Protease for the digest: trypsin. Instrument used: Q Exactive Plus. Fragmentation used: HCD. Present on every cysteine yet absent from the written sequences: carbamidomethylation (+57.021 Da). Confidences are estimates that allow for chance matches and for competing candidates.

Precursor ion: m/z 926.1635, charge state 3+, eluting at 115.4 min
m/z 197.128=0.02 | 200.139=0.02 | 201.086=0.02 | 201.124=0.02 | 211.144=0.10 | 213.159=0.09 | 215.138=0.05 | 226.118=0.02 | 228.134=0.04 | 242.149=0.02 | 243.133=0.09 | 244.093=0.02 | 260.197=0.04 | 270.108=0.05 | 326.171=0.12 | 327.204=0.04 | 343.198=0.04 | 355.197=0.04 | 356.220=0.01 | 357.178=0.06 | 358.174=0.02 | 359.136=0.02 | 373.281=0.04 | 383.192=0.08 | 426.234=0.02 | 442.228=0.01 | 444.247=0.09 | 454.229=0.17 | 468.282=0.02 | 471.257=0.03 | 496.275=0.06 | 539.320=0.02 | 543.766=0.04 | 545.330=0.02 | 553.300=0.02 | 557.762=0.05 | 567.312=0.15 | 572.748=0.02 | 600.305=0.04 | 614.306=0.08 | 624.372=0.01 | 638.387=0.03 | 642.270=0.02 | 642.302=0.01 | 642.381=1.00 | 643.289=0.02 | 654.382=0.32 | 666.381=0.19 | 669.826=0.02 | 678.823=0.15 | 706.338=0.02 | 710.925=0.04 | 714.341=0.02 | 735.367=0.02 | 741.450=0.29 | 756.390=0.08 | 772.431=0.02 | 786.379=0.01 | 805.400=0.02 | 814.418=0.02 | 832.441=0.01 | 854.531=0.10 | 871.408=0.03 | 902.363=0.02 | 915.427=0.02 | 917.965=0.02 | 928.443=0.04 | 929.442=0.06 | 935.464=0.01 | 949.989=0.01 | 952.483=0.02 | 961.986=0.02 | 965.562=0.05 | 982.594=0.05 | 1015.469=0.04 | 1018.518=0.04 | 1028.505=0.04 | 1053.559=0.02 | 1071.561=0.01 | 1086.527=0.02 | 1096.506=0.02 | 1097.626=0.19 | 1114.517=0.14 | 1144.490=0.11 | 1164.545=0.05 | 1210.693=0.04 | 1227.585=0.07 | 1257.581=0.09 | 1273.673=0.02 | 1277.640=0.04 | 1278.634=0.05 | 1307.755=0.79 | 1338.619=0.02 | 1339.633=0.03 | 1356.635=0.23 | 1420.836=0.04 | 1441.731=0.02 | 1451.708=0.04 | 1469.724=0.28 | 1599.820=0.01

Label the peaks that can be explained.
y2 +IK 260.197; y3 +I 373.281; y5 +GD 545.330; y6 +P 642.381; y7 +V 741.450; y8 +L 854.531; y9 +Q 982.594; y10 +D 1097.626; y11 +I 1210.693; y12 +P 1307.755; y12++ 654.382; y13 +I 1420.836; y13++ 710.925; b2 +VI 213.159; b3 +N 327.204; b4 +D 442.228; b7 +KGE 756.390; b8 +N(deam) 871.408; b9 +G 928.443; b10 +W 1114.517; b10++ 557.762; b11 +L 1227.585; b11++ 614.306; b12 +E 1356.635; b12++ 678.823; b13 +I 1469.724; b13++ 735.367; b17++ 961.986; b18++ +L 1018.518; y6-H2O 624.372; y9-NH3 965.562; y23-H2O++ 1273.673; b5-NH3 553.300; b10-H2O 1096.506; b12-H2O 1338.619; b12-NH3 1339.633; b12-H2O++ 669.826; b13-H2O 1451.708; a10 1086.527; a13 1441.731; int. VP 197.128; int. IN-CO 200.139; int. IP 211.144; int. LE-CO 215.138; int. IN 228.134; int. QL 242.149; int. LE 243.133; int. DQ 244.093; int. PGD 270.108; int. PID 326.171; int. LEI 356.220; int. IDQ 357.178; int. NDK 358.174; int. N(deam)GW 359.136; int. PGDI 383.192; int. PIDQ 454.229; int. INDK 471.257; int. PGDII 496.275; int. PIDQL 567.312; int. PIDQLV 666.381

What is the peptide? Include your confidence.
VINDKGEN(deam)GWLEIPIDQLVPGDIIK
Est. probability: 0.98

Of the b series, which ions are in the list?
b2, b3, b4, b7, b8, b9, b10, b11, b12, b13, b17 and b18.

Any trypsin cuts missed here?
After K5; 1 in total.

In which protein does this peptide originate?
Magnesium-transporting ATPase, P-type 1 (mgtA, P0ABB9), residues 162 to 186.